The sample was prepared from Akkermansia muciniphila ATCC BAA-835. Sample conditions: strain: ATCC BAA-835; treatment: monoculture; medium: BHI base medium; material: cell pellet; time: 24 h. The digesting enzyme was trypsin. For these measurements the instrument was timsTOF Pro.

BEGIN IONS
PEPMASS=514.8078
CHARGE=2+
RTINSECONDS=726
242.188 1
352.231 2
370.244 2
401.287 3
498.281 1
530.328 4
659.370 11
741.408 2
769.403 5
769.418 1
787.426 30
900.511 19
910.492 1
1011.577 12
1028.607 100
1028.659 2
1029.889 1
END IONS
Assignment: KLQEELLR - low, 60% or KIQEELLR - very low, 35%
The sequence fits with Ile and with Leu.
Observed mass: 1027.601 Da
Fragment ions, assuming the first:
b2 242.19
b3-H2O 352.23
b3 370.24
y3 401.29
y4 530.33
y5 659.37
b6 741.41
y6-H2O 769.42
y6 787.43
y7 900.51
prec 1028.61